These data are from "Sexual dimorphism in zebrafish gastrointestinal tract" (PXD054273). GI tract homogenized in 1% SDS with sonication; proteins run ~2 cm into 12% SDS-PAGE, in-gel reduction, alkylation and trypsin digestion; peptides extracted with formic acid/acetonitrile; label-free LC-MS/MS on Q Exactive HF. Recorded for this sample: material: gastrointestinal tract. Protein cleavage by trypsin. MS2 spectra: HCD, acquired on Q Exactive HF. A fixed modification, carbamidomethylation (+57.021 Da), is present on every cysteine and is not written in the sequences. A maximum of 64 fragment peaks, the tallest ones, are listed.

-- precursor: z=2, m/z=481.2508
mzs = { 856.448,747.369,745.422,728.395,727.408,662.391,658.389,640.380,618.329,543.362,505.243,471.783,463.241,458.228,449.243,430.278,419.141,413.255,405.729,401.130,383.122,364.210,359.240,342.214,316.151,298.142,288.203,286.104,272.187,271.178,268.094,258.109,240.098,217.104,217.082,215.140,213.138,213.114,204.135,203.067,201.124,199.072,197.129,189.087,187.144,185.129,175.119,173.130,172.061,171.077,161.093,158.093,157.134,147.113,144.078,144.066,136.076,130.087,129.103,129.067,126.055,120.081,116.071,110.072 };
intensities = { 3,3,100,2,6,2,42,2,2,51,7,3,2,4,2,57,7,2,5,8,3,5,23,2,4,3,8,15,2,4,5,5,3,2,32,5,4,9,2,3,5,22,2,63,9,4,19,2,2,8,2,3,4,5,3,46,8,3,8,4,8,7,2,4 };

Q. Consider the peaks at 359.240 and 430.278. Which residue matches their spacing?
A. The residue matching the gap of 71.038 is alanine (A), residue mass 71.037.

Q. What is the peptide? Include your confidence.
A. DTSDLAAIR
Estimated probability: 0.99
Runners-up: nothing close

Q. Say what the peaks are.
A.
m/z 745.422: y7
m/z 189.087: a2
m/z 430.278: y4
m/z 543.362: y5
m/z 658.389: y6
m/z 217.082: b2
m/z 359.240: y3
m/z 199.072: b2-H2O
m/z 175.119: y1
m/z 286.104: b3-H2O
m/z 401.130: b4-H2O
m/z 288.203: y2
m/z 419.141: b4
m/z 727.408: y7-H2O
m/z 364.210: y7-H2O^2+
m/z 157.134: int(LA-CO)
m/z 185.129: int(LA)
m/z 271.178: y2-NH3
m/z 316.151: int(SDL)
m/z 298.142: int(SDL-H2O)
m/z 203.067: int(SD)
m/z 158.093: y1-NH3
m/z 342.214: y3-NH3
m/z 728.395: y7-NH3
m/z 413.255: y4-NH3
m/z 640.380: y6-H2O
m/z 272.187: y5^2+

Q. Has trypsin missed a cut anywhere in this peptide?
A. No site was missed.

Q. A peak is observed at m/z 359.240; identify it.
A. m/z: 359.240 | Ion: y3 | Description: the last 3 residues (AIR), charge 1+

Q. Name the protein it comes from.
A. Arginine--tRNA ligase, cytoplasmic (rars1, Q7ZVF4), residues 386 to 394.

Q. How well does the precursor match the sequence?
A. m/z (calc) = 481.2511; error = -0.6 ppm.